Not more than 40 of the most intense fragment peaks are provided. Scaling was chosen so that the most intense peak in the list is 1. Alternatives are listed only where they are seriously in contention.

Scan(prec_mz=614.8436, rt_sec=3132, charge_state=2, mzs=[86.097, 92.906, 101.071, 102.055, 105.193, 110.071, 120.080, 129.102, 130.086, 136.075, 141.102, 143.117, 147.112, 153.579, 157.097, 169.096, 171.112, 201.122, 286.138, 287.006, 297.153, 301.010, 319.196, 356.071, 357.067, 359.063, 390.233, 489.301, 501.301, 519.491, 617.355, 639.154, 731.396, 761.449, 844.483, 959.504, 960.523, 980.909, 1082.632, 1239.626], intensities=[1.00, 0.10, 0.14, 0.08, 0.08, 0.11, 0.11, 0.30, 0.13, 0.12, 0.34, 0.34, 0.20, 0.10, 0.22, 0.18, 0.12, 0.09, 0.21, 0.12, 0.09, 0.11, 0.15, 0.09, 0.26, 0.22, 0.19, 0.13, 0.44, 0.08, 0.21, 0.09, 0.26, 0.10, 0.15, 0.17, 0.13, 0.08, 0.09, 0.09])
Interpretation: VGLDLNGAVAATK (almost certain, 99%)
Elemental formula: C53H93N15O18
Calculated mass: 1227.6823 Da
Precursor error: -7.9 ppm
Bonds covered: 9 of 12
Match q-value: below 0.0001
Source protein: ATP-citrate lyase, beta subunit (aclB, A0A0K2G827)
Position in protein: 66-78
Protein's organism: Nitrospira moscoviensis
Order taken from the database: V1-G2, G7-A8, A11-T12
Identified fragments: y1 (147.112), y3 (319.196), y4 (390.233), y5 (489.301), y7 (617.355), y8 (731.396), y9 (844.483), y10 (959.504), b2 (157.097), y1-NH3 (130.086), a2 (129.102), internal-GL-CO (143.117), internal-GL (171.112), internal-GLD (286.138), imm. L/I (86.097)

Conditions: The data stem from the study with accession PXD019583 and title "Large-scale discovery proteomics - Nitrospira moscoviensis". Species of origin: Nitrospira moscoviensis. Conditions of this sample: run type: fraction series; strain: M-1; genome: NZ_CP011801.1; material: cells; medium: NOB mineral salts medium with nitrite; setting: membrane bioreactor, steady state; extract: soluble protein fraction, high pH reversed-phase fractionated; fraction: high pH fraction 8. The digestion used trypsin. Run on Q Exactive.